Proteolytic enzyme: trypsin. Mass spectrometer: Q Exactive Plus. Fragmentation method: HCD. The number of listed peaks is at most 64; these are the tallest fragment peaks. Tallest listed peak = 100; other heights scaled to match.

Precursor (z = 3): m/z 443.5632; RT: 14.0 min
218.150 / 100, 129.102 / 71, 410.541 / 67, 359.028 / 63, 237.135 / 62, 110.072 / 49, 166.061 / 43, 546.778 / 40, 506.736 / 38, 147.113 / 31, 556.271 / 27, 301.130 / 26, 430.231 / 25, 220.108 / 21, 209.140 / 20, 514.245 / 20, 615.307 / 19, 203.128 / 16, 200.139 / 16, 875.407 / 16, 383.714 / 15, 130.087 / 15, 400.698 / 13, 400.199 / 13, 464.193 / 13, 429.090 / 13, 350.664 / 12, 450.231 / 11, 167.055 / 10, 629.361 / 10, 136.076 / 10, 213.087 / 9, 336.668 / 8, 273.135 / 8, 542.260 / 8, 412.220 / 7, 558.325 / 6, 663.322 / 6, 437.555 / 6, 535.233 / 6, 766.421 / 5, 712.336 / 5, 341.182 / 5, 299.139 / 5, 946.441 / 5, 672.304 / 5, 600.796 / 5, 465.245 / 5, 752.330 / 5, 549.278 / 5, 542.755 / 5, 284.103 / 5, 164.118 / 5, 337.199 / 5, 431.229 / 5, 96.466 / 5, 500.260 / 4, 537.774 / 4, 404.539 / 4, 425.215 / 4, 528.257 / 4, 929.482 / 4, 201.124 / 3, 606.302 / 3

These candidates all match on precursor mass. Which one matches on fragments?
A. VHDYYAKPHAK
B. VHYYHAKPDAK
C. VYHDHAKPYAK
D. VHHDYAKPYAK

The answer is VHYYHAKPDAK, option B. Ion types: b and y; matched: 6 for A, 16 for B, 7 for C and 6 for D.

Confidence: 0.99
Ion assignments: y_1 147.113 | y_2 218.150 | y_4 430.231 | y_5 558.325 | y_6 629.361 | y_7 766.421 | y_7^2 383.714 | y_8 929.482 | y_8^2 465.245 | y_9^2 546.778 | y_10^2 615.307 | y_10^3 410.541 | b_2 237.135 | b_3 400.199 | b_5^2 350.664 | b_7^2 450.231 | b_9^2 556.271 | y_1-18 129.102 | y_1-17 130.087 | y_2-18 200.139 | y_2-17 201.124 | y_4-18 412.220 | y_9-18^2 537.774 | y_10-18^2 606.302 | a_2 209.140 | p-18^3 437.555 | int(PD) 213.087 | int(HY-28) 273.135 | int(HY) 301.130 | int(HAK) 337.199 | int(KPD) 341.182 | int(HYY) 464.193 | int(YHAK) 500.260 | int(YYHA) 535.233 | Imm-H 110.072 | Imm-Y 136.076